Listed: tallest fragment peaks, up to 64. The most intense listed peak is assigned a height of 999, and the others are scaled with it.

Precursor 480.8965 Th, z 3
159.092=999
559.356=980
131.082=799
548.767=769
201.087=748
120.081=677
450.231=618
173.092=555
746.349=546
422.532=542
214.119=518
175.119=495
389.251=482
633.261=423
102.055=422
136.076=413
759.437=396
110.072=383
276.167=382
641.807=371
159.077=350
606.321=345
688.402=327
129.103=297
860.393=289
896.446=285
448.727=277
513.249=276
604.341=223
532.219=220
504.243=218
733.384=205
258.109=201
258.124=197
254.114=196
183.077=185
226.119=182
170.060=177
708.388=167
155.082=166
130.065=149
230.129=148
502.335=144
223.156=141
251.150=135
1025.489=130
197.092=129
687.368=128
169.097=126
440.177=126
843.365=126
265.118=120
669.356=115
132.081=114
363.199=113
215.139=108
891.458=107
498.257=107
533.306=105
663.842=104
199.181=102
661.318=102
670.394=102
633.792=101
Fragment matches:
175.119 → y1
276.167 → y2
533.306 → y4
604.341 → y5
733.384 → y6
896.446 → y7
448.727 → y7^2
1025.489 → y8
513.249 → y8^2
548.767 → y9^2
641.807 → y10^2
159.077 → b2
633.792 → b11^2
504.243 → y8-H2O^2
131.082 → a2
102.055 → imm. E
136.076 → imm. Y
159.092 → imm. W
First choice: SAWAEYEAEKTR
Chance of being right: 0.99
Other candidates: none
Mods: none
Monoisotopic mass: 1439.6681 Da
Mass error: -0.3 ppm
Explained intensity: 36%
Backbone bonds with an ion: 9 of 11
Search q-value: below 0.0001
Source protein: Transcriptional regulator ATRX homolog (XNP, Q9GQN5)
Location: 1145-1156
Taxon: Drosophila melanogaster
Measured neutral mass: 1439.668 Da
Order not fixed by the main ion series: S1-A2, E9-K10
Likely also present: EAAEGLLTR [z=2] - b2 201.087, y3 389.251, y4 502.335, y5 559.356, y6 688.402, y7 759.437

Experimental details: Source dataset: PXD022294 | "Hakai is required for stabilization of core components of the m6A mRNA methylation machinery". Organism(s): Drosophila melanogaster. Recorded for this sample: strain: S2R+; material: cells; genotype: control knockdown (lacZ dsRNA). Cleaved with trypsin. Instrument: Q Exactive Plus, HCD.